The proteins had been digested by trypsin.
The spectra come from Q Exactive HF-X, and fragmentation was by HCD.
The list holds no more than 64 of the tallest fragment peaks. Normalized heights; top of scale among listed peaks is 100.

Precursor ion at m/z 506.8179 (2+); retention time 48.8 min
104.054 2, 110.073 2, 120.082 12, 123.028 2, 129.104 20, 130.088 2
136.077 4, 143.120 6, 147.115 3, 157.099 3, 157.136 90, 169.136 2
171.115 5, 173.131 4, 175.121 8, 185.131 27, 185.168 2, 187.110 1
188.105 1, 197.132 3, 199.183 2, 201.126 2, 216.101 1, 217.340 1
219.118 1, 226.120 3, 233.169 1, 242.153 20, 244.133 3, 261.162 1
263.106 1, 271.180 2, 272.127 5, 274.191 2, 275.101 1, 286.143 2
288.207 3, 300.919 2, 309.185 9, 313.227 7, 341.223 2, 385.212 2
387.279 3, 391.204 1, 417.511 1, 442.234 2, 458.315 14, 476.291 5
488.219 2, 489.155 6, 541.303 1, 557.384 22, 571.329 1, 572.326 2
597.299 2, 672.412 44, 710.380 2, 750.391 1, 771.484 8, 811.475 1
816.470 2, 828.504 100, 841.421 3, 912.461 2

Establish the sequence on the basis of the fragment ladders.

In neutral form, the 2+ precursor at m/z 506.8179 has a mass of 1011.621 Da.

Series: y; read from: C-terminus; start: water plus a proton (19.018):
y1 175.121: +156.103 = R
y2 288.207: +113.086 = L/I
y3 387.279: +99.072 = V
y4 458.315: +71.036 = A
y5 557.384: +99.069 = V
y6 672.412: +115.028 = D
y7 771.484: +99.072 = V
y8 828.504: +57.020 = G
Mass difference, last y ion to MH+: 184.12 = possibly A + L/I (order not shown)

b series, N-terminal end first, starting from the mass of a proton (1.007):
b2 185.131: +184.124 = possibly A + L/I (order not shown)
b3 242.153: +57.022 = G
b4 341.223: +99.070 = V

Sequence with mass gaps: (184.124 Da)GVDVAVLR. L is written for L/I.

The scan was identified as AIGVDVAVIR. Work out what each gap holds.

184.124: AI, 184.121 by calculation
Whole peptide: calculated 1011.608 Da, measured 1011.621.

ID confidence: 98%
Assignments: int GV-CO at 129.104, int IG-CO at 143.120, int GV at 157.099, a2 at 157.136, int IG at 171.115, y1 at 175.121, b2 at 185.131, b3 at 242.153, y2-NH3 at 271.180, int GVD at 272.127, int DVA at 286.143, y2 at 288.207, a4 at 313.227, b4 at 341.223, int IGVD at 385.212, y3 at 387.279, y4 at 458.315, y5 at 557.384, y6 at 672.412, y7 at 771.484, y8-NH3 at 811.475, y8 at 828.504